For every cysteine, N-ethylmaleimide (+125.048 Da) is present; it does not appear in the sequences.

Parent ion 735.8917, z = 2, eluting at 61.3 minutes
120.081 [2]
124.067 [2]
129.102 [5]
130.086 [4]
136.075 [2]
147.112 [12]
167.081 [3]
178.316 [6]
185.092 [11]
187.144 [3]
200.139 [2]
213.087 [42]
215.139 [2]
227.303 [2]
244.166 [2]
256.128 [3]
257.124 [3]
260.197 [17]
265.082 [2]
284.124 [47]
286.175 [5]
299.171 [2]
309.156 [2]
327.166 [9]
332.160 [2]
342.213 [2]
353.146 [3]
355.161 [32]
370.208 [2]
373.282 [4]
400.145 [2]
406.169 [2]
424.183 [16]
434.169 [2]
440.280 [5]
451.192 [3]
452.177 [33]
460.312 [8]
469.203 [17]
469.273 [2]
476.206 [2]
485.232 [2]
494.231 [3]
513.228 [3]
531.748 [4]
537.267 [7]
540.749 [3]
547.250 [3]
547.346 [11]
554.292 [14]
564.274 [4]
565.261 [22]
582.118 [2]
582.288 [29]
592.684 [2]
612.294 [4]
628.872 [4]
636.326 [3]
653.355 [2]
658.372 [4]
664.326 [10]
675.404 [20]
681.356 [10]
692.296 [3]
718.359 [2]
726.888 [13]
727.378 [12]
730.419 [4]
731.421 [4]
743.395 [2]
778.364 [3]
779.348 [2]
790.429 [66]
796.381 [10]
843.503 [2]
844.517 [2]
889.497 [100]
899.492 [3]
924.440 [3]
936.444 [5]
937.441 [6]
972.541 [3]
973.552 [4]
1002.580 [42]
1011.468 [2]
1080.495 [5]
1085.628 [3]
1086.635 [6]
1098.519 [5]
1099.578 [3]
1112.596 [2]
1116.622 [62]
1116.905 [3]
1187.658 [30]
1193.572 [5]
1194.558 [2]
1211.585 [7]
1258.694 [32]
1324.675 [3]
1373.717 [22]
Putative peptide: PDAANLVDQSSILK, probability 99%
Modified residues: none | Organism: Rhodotorula toruloides | Observed mass: 1469.769 Da | Order taken from the database: none
Annotated peaks: {"y1-18": 129.102, "y1-17": 130.086, "y1": 147.112, "a2": 185.092, "b2": 213.087, "a3": 256.128, "internal-AAN": 257.124, "y2": 260.197, "b3": 284.124, "internal-ANL": 299.171, "a4": 327.166, "b4": 355.161, "internal-AANL": 370.208, "y3": 373.282, "b5-18": 451.192, "b5-17": 452.177, "y4": 460.312, "b5": 469.203, "y5": 547.346, "a6": 554.292, "b6-18": 564.274, "b6-17": 565.261, "b6": 582.288, "y6-17": 658.372, "b7-17": 664.326, "y6": 675.404, "b7": 681.356, "precursor-18^2": 726.888, "precursor-17^2": 727.378, "b8-18": 778.364, "b8-17": 779.348, "y7": 790.429, "b8": 796.381, "y8": 889.497, "b9": 924.440, "y9": 1002.580, "b10": 1011.468, "b11-18": 1080.495, "y10": 1116.622, "y11": 1187.658, "b12-18": 1193.572, "b12-17": 1194.558, "b12": 1211.585, "y12": 1258.694, "b13": 1324.675, "y13": 1373.717}

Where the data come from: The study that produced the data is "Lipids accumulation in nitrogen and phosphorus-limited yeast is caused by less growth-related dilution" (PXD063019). The study's record names Yarrowia lipolytica and Rhodotorula toruloides. Experimental condition: strain: IFO0880; material: cells; method: label-free data-dependent acquisition, Orbitrap Fusion Lumos. Protease for the digest: trypsin. Fragmentation used: HCD.